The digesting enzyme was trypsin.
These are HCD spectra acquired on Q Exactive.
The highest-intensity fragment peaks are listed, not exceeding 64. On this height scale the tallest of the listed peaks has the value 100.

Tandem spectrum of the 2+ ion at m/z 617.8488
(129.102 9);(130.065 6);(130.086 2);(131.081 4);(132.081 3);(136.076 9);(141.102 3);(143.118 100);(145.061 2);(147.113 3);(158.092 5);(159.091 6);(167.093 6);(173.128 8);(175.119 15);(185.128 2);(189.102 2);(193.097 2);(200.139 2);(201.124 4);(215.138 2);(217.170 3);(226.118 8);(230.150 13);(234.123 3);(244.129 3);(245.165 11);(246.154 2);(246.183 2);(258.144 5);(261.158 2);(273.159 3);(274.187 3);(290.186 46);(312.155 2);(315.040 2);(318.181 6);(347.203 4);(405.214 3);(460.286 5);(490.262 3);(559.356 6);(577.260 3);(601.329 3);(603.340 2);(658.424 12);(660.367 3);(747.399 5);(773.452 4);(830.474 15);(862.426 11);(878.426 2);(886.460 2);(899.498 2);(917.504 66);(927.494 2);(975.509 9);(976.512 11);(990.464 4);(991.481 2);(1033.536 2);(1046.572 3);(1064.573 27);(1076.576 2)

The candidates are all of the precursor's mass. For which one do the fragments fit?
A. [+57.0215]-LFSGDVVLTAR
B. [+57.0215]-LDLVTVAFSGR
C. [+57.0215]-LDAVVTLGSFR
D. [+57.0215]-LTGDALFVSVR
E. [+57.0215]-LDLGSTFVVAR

Answer: A, [+57.0215]-LFSGDVVLTAR. The b and y ion matches total 13 for A, 2 for B, 2 for C, 4 for D and 3 for E.

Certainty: 0.85
Fragment matches: 143.118 a1; 145.061 internal-SG; 158.092 y1-NH3; 175.119 y1; 215.138 internal-LT; 246.154 y2; 290.186 a2; 318.181 b2; 347.203 y3; 405.214 b3; 460.286 y4; 559.356 y5; 577.260 b5; 658.424 y6; 773.452 y7; 830.474 y8; 899.498 y9-H2O; 917.504 y9; 1064.573 y10